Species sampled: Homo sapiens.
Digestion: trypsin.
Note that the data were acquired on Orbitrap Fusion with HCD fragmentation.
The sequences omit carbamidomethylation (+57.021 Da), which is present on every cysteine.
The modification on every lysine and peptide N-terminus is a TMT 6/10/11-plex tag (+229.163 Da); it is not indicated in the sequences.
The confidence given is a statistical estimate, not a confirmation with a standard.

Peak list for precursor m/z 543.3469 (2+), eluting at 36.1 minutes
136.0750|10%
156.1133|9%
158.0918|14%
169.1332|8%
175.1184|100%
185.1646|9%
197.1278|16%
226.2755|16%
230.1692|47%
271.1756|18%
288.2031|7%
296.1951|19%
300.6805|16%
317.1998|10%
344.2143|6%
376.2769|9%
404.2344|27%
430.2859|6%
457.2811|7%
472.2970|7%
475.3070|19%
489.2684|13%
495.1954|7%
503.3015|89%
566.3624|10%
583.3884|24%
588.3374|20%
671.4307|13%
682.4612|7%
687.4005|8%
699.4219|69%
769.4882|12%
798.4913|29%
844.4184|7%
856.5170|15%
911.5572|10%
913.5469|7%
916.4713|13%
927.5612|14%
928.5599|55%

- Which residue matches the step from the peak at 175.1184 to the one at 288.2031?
  The interval measures 113.0847 and matches leucine or isoleucine (L/I), residue mass 113.0841.

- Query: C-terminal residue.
  R, that is, arginine.

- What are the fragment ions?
  y(1) +R 175.1184, y(2) +L 288.2031, y(5) +PVV 583.3884, y(6) +V 682.4612, y(7) +S 769.4882, b(1) +S 317.1998, b(2) +S 404.2344, b(3) +V 503.3015, b(5) +PV 699.4219, b(6) +V 798.4913, y(1)-NH3 158.0918, y(2)-NH3 271.1756, y(5)-NH3 566.3624, a(3) 475.3070, a(5) 671.4307, int(VP-CO) 169.1332, int(VP) 197.1278, int(VPV) 296.1951, whole tag 230.1692

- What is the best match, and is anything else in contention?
  SSVPVVLR
Est. probability: 99%

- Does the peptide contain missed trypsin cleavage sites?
  No site was missed.